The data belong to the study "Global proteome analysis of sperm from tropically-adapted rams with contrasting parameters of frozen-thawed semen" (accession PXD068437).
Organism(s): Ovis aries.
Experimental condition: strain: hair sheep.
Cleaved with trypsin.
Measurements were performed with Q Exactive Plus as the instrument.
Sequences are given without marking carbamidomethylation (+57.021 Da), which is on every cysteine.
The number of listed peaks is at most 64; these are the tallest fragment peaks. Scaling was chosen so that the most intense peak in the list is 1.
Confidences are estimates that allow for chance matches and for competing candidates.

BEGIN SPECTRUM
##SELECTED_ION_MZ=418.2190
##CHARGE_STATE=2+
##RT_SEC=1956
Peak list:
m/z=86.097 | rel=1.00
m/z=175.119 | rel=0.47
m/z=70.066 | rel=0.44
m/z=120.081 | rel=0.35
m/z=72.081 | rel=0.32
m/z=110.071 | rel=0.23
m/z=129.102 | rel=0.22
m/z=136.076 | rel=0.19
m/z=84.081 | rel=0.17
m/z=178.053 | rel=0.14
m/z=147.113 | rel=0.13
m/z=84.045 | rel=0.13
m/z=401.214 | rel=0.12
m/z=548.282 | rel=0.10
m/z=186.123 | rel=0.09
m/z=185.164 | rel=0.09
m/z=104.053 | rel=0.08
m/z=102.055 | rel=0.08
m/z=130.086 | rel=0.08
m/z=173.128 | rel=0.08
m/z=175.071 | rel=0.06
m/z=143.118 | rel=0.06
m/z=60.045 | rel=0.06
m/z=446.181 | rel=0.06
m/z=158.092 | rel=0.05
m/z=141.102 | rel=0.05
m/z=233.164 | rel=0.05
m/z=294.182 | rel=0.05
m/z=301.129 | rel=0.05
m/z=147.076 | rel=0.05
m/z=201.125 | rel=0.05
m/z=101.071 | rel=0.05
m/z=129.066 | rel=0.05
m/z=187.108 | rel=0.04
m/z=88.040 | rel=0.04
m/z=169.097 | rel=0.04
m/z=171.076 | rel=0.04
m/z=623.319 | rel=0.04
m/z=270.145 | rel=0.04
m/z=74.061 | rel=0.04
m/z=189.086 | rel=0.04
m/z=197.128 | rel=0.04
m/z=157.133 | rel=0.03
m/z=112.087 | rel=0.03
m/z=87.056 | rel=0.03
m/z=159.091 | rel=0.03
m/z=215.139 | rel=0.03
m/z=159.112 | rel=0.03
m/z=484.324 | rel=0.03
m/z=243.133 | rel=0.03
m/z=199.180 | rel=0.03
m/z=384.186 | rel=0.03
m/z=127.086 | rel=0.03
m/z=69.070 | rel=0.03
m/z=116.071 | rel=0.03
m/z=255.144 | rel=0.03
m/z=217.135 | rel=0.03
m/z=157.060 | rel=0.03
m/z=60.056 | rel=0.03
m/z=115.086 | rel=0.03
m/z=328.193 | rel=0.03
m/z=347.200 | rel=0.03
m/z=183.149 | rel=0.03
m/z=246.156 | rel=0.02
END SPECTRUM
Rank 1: SSIFPER 0.90
Monoisotopic mass: 834.4236 Da; Precursor mass error: -0.1 ppm; Explained intensity: 51%; Bonds covered: 4 of 6; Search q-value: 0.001; Neutral mass: 834.423 Da; Specificity: one end was not made by the enzyme; Order taken from the database: P5-E6
Peak assignments:
  86.097 immonium L/I
  175.119 y1
  70.066 immonium P
  120.081 immonium F
  84.045 immonium E-18
  401.214 y3
  548.282 y4
  102.055 immonium E
  173.128 SI-28 internal
  175.071 b2
  60.045 a1
  158.092 y1-17
  147.076 a2
  201.125 SI internal
  270.145 b3-18
  112.087 immonium R-17
  384.186 y3-17
  157.060 b2-18